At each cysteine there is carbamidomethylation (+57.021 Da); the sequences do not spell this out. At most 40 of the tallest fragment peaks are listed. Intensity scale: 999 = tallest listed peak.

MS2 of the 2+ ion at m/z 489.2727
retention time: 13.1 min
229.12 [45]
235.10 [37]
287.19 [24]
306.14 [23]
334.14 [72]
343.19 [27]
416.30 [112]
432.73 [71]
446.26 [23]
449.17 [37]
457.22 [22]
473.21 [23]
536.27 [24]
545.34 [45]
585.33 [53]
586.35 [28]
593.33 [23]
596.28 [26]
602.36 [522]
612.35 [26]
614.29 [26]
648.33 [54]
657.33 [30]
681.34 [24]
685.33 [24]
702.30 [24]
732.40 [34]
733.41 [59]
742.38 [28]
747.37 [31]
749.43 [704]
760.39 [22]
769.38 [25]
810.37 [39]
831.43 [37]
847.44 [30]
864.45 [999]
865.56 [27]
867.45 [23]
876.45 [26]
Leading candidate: IDFGEIKR
Confidence: firm, 99%
Mods: none
Elemental formula: C44H72N12O13
Error: -3.4 ppm
Matched intensity: 75%
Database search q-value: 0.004
Cleavage: one end was not made by the enzyme
Matched peaks:
| m/z | ion |
|---|---|
| 416.30 | y3 |
| 545.34 | y4 |
| 602.36 | y5 |
| 749.43 | y6 |
| 864.45 | y7 |
| 432.73 | y7++ |
| 229.12 | b2 |
| 585.33 | y5-NH3 |
| 732.40 | y6-NH3 |
| 847.44 | y7-NH3 |
| 657.33 | b6-H2O |

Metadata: enzyme=trypsin. Instrument of acquisition: timsTOF Pro.